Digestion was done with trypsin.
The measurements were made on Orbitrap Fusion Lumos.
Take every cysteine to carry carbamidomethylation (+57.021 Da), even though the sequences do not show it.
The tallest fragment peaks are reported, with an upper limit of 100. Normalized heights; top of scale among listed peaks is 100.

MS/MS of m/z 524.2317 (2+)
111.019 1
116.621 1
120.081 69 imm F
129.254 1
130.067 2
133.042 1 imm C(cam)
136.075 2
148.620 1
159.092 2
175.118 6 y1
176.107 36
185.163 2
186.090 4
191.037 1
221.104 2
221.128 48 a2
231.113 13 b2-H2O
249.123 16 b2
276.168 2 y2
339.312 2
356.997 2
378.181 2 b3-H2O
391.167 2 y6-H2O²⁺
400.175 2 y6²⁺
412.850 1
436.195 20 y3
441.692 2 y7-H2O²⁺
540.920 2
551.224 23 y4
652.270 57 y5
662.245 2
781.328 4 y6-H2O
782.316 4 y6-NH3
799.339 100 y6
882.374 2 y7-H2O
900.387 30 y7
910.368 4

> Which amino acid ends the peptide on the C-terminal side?
Arginine (R).

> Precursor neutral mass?
The calculation (m/z − 1.00728) × 2 returns 1046.449 Da.

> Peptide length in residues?
Peptide length = 8 residues.

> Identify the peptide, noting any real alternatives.
#1 FTFTDCTR (prob. 99%)

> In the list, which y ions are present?
y1, y2, y3, y4, y5, y6 and y7.

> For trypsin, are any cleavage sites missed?
The peptide contains none.